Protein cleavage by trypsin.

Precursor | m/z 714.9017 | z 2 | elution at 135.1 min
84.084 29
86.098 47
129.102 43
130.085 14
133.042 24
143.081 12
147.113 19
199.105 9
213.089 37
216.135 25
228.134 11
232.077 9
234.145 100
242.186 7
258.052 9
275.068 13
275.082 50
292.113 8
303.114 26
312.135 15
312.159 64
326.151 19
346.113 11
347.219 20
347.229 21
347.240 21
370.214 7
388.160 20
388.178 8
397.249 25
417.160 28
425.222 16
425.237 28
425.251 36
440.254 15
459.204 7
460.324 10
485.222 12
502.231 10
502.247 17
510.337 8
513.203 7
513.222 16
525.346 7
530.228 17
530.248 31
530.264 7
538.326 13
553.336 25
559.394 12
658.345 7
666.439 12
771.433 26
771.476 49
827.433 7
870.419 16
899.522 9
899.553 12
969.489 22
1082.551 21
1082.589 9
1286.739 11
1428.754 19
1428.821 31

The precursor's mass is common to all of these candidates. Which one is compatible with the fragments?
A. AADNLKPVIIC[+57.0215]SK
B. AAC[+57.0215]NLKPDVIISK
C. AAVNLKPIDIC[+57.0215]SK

Chosen: B (AAC[+57.0215]NLKPDVIISK).

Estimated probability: 0.99
Annotated peaks: {"84.084": "imm K-NH3", "86.098": "imm L/I", "129.102": "y1-H2O", "130.085": "y1-NH3", "133.042": "imm C(cam)", "143.081": "b2", "147.113": "y1", "216.135": "y2-H2O", "234.145": "y2", "303.114": "b3", "312.159": "internal-PDV", "347.229": "y3", "417.160": "b4", "425.237": "internal-PDVI", "440.254": "internal-KPDV", "459.204": "internal-AC[+57.0215]NL", "460.324": "y4", "502.247": "a5", "513.222": "b5-NH3", "530.248": "b5", "538.326": "internal-PDVII", "559.394": "y5", "658.345": "b6", "771.476": "y7", "870.419": "b8", "899.553": "y8", "969.489": "b9", "1082.551": "b10", "1286.739": "y11"}